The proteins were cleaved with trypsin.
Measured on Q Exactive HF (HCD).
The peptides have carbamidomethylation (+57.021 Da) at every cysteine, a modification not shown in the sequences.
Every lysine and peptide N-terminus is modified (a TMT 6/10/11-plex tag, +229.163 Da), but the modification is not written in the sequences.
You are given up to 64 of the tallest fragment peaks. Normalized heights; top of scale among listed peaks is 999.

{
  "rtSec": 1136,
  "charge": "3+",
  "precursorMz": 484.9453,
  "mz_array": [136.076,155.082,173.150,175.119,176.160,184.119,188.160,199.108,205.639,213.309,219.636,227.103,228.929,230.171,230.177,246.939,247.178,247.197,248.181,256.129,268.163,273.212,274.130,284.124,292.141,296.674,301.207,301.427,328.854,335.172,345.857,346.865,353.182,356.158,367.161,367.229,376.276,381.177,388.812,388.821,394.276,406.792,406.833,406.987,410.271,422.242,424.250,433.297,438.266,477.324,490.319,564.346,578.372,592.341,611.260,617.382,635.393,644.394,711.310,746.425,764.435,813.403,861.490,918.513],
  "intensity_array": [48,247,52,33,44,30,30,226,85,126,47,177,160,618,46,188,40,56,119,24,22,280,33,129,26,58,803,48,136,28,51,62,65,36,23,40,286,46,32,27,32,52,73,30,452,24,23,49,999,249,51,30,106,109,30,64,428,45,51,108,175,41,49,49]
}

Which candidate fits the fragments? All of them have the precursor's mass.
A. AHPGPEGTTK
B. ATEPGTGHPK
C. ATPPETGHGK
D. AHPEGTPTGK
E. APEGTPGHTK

A
For the b and y ions, the match counts are 13 for A, 2 for B, 3 for C, 7 for D and 3 for E.

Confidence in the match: confident, 99%
Fragment ions: 376.28 -> y1 | 477.32 -> y2 | 578.37 -> y3 | 635.39 -> y4 | 764.44 -> y5 | 861.49 -> y6 | 918.51 -> y7 | 301.21 -> b1 | 438.27 -> b2 | 219.64 -> b2²⁺ | 268.16 -> b3²⁺ | 592.34 -> b4 | 296.67 -> b4²⁺ | 617.38 -> y4-H2O | 746.43 -> y5-H2O | 422.24 -> y6-H2O²⁺ | 273.21 -> a1 | 410.27 -> a2 | 564.35 -> a4 | 155.08 -> PG internal | 199.11 -> PE-CO internal | 227.10 -> PE internal | 284.12 -> GPE internal | 292.14 -> HPG internal | 381.18 -> PGPE internal | 230.17 -> cleaved tag